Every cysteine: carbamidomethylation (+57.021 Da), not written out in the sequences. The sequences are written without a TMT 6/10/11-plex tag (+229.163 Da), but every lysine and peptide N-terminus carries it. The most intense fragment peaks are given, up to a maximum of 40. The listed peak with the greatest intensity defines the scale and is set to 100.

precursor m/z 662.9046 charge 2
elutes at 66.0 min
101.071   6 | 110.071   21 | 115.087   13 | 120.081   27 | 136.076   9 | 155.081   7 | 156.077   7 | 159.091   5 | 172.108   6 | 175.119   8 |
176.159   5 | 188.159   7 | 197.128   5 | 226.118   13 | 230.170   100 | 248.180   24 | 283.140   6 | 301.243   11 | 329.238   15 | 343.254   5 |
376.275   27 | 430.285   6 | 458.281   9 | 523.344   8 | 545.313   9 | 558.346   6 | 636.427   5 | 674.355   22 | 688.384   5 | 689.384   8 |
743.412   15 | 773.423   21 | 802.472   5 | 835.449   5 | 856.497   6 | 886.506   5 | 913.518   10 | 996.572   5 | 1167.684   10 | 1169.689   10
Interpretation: VTQMLFK - confident
Formula: C56[13C]8H107N11[15N]2O14S
Calculated mass: 1323.7990 Da
Precursor mass error: -3.3 ppm
Backbone bonds with an ion: 6 of 6
From protein: EKC/KEOPS complex subunit TPRKB (TPRKB, I3JU00)
Location: 17-23
Organism: Oreochromis niloticus
Stretches of unproven order: none
Assignments: 230.17 = tag ion; 120.08 = F immonium; 376.28 = y1; 329.24 = b1; 301.24 = a1; 689.38 = b4; 523.34 = y2; 558.35 = b3; 430.29 = b2; 101.07 = Q immonium; 996.57 = y6; 802.47 = b5; 636.43 = y3

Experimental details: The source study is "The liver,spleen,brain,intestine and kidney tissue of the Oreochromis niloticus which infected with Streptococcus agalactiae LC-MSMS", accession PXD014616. The sample under study is from Oreochromis niloticus niloticus. The sample: fraction: 10. The peptides come from proteins digested with trypsin. Setup: Q Exactive, HCD.